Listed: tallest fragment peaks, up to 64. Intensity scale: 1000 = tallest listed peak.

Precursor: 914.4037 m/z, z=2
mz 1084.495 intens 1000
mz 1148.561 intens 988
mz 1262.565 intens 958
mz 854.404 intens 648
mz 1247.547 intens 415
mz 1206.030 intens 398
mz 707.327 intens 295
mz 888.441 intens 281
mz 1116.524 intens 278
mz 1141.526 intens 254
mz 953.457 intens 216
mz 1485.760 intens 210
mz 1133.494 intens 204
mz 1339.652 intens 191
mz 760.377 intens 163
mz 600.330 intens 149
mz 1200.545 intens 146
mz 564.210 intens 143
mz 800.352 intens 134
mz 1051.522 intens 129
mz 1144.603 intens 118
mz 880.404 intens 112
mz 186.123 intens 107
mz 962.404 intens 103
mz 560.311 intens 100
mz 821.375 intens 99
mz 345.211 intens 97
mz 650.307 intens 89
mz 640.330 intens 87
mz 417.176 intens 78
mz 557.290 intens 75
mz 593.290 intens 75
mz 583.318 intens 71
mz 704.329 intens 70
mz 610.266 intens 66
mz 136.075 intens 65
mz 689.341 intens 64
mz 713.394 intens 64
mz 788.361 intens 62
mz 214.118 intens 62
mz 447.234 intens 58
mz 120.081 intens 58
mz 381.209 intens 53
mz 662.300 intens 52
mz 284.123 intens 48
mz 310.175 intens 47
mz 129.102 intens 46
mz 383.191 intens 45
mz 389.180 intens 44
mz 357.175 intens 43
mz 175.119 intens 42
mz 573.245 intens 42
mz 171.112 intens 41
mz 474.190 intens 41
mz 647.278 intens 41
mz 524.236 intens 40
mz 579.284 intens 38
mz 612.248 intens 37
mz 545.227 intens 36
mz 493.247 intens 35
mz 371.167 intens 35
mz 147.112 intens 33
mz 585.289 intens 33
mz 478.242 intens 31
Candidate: QASFM[+15.9949]MYVFGGPDAYK
Match probability: 99%
Runners-up: none
Theoretical neutral mass: 1826.8008 Da | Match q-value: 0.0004 | Protein match: Group 1 truncated hemoglobin (PPAR00522_LOCUS21162, A0A7S0VKG0)
What each peak is:
| m/z | ion |
|---|---|
| 120.08 | imm F |
| 129.10 | y1-H2O |
| 136.08 | imm Y |
| 147.11 | y1 |
| 284.12 | PDA internal |
| 310.18 | y2 |
| 381.21 | y3 |
| 417.18 | b4-NH3 |
| 564.21 | b5-NH3 |
| 593.29 | y5 |
| 650.31 | y6 |
| 707.33 | y7 |
| 854.40 | y8 |
| 953.46 | y9 |
| 1116.52 | y10 |
| 1247.55 | y11 |

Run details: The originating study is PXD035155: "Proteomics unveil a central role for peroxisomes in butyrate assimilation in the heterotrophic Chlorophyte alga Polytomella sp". The origin of the sample is Polytomella sp. SAG 198.80. Conditions of this sample: strain: SAG 198.80; material: cells; medium: HBP medium with butyrate (1 gC/L); time: exponential growth phase. The digestion used trypsin. Acquisition instrument: Q Exactive HF.